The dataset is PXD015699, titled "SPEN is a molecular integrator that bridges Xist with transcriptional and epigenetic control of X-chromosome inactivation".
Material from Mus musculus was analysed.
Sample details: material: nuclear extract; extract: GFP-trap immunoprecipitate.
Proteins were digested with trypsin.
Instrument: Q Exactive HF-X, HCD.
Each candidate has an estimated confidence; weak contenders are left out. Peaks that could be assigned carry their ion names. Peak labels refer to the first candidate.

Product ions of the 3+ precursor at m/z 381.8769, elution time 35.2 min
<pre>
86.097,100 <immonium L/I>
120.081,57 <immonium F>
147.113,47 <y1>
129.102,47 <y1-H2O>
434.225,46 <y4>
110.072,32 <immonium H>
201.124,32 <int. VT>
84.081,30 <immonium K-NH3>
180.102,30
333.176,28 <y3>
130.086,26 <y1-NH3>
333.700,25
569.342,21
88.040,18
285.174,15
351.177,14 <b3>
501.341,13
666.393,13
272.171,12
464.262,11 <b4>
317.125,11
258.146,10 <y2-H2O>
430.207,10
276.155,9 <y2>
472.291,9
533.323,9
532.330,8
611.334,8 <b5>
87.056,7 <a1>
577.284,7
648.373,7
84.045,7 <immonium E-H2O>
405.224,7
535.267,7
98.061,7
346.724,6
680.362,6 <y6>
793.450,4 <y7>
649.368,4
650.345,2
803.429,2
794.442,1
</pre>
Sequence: NVHLFVTGEK
P(correct): 99%
Close rivals: -
Elemental formula: C52H82N14O15; Precursor error: +0.4 ppm; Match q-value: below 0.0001; From protein: U3 small nucleolar RNA-associated protein 25 homolog (Utp25, Q8BTT6); Location: 763-772; Species: Mus musculus; Neutral mass: 1142.609 Da; Residues whose order the peaks leave open: N1-H3